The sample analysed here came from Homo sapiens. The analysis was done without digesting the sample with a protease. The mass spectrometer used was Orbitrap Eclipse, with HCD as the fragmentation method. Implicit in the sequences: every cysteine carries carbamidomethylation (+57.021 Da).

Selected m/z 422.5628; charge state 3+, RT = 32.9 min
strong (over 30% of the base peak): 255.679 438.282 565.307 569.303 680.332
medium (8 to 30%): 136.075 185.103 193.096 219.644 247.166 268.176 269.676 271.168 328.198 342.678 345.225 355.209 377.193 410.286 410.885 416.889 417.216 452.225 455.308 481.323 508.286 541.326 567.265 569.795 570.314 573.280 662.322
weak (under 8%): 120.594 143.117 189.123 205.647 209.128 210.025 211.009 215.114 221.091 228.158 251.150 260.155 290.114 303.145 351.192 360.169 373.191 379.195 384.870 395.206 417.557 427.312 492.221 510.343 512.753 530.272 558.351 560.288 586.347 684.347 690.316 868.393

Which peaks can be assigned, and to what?
136.08,Imm-Y
189.12,y2
193.10,int(GY-CO)
219.64,b4-NH3(2+)
221.09,int(GY)
228.16,b4(2+)
268.18,b2-NH3
328.20,y3-NH3
342.68,b6-NH3(2+)
345.23,y3
351.19,b6(2+)
377.19,int(GYR)
416.89,precursor-NH3(3+)
427.31,a4
438.28,b4-NH3
452.23,b8-H2O(2+)
455.31,b4
492.22,int(DGYR)
508.29,y4
530.27,b9-H2O(2+)
558.35,a5
560.29,y10-H2O(2+)
565.31,y5
569.30,y10(2+)
586.35,b5
662.32,y6-H2O
680.33,y6
684.35,b6-NH3
868.39,y8

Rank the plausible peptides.
#1 KRLGMDGYRGI: high

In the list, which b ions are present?
b4, b5 and b6.

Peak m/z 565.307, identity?
The peak at m/z 565.307 is assigned to y5, which represents the last 5 residues (GYRGI), charge 1+.

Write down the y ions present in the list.
y2, y3, y4, y5, y6, y8 and y10.